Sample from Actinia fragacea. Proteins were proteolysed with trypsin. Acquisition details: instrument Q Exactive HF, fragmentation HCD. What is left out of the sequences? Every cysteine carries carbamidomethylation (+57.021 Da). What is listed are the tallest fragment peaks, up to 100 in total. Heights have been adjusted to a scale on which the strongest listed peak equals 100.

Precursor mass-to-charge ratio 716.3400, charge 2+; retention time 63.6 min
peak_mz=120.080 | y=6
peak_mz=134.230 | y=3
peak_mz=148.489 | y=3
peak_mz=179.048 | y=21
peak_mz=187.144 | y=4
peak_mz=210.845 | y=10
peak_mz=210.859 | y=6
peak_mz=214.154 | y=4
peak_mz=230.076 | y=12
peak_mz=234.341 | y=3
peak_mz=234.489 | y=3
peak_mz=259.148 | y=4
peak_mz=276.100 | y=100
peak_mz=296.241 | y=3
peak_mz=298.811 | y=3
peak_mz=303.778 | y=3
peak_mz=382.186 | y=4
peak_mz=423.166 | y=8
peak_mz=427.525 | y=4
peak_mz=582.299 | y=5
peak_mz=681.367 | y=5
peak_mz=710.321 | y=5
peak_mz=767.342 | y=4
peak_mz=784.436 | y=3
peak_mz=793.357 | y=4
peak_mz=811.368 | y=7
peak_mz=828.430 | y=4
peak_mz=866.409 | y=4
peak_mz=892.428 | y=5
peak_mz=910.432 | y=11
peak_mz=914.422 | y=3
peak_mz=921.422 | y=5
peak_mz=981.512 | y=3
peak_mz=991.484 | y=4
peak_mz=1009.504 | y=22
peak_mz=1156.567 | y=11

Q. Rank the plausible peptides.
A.
1. DNVPFHTVVFPC: secure, 98%

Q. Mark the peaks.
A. y2 at 276.100; b9 at 1009.504; y1 at 179.048; b2 at 230.076; b10 at 1156.567; b8 at 910.432; y3 at 423.166; b7 at 811.368; F immonium at 120.080; PFHTV internal at 582.299; b6 at 710.321; PFHTVV internal at 681.367; b8-H2O at 892.428; b9-H2O at 991.484; PFH internal at 382.186; b7-H2O at 793.357; a9 at 981.512

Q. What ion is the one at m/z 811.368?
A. At m/z 811.368: b7, corresponding to the first 7 residues (DNVPFHT), charge 1+.